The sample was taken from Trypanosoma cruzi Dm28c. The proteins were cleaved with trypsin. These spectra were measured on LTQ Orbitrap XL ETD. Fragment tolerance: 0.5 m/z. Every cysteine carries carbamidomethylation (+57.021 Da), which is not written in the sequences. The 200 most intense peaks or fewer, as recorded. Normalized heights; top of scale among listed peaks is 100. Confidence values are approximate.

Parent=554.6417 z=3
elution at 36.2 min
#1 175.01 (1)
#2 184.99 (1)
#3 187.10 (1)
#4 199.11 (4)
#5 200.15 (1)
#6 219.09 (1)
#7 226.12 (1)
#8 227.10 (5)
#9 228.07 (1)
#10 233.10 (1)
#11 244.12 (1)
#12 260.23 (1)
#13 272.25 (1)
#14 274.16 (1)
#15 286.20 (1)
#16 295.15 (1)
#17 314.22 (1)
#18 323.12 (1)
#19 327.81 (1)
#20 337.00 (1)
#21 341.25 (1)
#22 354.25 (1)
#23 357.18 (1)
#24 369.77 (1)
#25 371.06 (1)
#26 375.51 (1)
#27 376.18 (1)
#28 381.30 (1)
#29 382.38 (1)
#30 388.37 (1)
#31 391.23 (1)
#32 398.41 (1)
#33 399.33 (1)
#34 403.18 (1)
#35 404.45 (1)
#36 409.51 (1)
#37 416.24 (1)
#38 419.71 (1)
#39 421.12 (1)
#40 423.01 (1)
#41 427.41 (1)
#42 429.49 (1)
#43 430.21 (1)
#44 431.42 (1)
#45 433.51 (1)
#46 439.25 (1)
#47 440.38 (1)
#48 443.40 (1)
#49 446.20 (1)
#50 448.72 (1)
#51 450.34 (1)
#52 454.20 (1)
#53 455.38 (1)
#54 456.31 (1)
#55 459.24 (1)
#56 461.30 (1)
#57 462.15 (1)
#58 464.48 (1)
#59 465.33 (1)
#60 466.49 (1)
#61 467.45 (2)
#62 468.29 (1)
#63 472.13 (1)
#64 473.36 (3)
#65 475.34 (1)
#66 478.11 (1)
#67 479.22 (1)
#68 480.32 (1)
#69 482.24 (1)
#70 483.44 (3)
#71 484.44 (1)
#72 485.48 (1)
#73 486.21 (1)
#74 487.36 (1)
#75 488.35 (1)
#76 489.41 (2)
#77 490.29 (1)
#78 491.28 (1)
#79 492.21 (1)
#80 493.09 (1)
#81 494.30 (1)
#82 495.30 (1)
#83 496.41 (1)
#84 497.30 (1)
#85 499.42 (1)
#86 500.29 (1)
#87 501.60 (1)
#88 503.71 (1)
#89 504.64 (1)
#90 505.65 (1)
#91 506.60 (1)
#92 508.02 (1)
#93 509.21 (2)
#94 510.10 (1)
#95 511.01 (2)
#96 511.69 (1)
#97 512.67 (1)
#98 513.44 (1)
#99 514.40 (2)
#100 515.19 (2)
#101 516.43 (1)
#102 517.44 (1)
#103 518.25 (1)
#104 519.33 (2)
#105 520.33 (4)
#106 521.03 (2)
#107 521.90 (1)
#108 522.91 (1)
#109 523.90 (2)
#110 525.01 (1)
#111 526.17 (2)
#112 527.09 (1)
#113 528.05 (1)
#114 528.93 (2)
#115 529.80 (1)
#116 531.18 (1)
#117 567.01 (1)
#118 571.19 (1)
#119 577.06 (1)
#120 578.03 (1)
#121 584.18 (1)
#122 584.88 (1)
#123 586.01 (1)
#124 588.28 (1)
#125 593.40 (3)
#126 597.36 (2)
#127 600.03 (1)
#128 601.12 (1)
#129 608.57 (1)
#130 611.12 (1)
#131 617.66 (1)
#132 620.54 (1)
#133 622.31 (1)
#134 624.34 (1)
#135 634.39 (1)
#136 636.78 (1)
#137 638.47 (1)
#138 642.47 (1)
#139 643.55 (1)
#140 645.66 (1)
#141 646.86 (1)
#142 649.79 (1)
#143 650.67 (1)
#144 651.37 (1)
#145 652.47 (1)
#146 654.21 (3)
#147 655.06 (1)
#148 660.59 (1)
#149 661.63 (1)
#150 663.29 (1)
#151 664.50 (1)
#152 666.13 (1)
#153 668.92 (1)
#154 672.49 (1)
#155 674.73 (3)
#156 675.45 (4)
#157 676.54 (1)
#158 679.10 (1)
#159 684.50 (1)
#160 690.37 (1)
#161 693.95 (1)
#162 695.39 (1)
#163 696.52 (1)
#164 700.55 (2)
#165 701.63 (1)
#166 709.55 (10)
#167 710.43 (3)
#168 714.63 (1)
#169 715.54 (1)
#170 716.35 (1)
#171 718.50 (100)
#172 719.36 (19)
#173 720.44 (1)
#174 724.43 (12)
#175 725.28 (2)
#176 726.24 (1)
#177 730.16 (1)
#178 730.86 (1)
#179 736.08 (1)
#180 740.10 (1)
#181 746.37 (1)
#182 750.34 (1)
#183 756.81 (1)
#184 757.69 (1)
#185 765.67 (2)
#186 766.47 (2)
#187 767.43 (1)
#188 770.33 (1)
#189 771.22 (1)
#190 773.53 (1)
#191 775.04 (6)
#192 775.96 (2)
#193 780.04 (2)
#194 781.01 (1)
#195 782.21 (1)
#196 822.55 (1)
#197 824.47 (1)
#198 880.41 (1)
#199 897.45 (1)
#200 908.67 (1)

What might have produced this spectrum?
LLSYEVVADKDGKPK (high)

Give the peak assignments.
a2 at 199.11, y11^2 at 593.40, y12^2 at 674.73, y13-H2O^2 at 709.55, y13^2 at 718.50, y14^2 at 775.04

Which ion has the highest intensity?
The ion y13^2 gives the peak at m/z 718.50; it corresponds to the last 13 residues (SYEVVADKDGKPK), charge 2+.

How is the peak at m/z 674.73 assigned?
The ion y12^2 gives the peak at m/z 674.73; it corresponds to the last 12 residues (YEVVADKDGKPK), charge 2+.

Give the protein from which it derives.
Glucose-regulated protein 78 (TCDM_08367, V5BCB8), residues 112 to 126.